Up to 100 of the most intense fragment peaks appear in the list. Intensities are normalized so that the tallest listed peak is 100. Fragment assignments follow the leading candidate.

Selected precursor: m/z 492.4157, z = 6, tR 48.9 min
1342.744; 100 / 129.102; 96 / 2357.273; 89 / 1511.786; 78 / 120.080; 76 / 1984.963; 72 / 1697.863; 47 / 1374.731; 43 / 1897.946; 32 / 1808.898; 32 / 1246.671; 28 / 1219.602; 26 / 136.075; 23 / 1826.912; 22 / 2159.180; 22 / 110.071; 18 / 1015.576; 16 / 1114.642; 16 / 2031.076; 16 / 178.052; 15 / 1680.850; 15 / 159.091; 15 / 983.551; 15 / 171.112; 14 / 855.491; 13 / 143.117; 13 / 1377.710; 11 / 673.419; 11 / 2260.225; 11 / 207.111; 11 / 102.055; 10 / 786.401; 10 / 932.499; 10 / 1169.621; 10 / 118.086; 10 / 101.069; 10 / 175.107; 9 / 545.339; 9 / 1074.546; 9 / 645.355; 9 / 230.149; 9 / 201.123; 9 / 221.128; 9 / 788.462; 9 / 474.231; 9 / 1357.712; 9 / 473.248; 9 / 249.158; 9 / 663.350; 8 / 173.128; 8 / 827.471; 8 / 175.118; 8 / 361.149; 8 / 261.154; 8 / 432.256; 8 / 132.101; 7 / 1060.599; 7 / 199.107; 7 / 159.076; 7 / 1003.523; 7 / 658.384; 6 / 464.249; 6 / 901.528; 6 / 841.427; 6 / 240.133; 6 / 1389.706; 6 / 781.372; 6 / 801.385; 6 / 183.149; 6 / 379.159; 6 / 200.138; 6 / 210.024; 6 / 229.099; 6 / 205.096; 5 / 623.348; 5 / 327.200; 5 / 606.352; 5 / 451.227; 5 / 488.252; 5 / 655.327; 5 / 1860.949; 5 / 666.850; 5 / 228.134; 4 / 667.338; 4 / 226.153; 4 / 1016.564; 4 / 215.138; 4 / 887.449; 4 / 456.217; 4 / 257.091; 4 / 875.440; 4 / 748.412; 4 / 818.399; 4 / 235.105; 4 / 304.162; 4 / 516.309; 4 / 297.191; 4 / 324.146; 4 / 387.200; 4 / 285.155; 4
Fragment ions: y11 1511.79, imm F 120.08, y15 1984.96, y12 1697.86, y10 1374.73, y14 1897.95, y13-H2O 1808.90, y9 1246.67, imm Y 136.08, y13 1826.91, imm H 110.07, y12-NH3 1680.85, imm W 159.09, a2 171.11, imm E 102.06, y7 932.50, imm Q 101.07, b8-H2O^2 474.23, y10-NH3 1357.71, y8 1060.60, b2 199.11, b3 327.20, b7 818.40
Candidate: TPKFDQTFSAEWHQWKSTHRRLY
Estimated confidence: confident, 99%
Matched intensity: 40% | Cleavages seen: 12 of 22 | Species: Mus musculus | Observed mass: 2948.451 Da | Residues whose order the peaks leave open: T1-P2, F4-T7, S17-Y23

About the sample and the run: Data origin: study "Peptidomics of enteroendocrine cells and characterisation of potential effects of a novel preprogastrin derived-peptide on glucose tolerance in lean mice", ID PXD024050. The sample under study is from Mus musculus. No digest: the peptides were measured without adding a protease. Spectrometer: Q Exactive.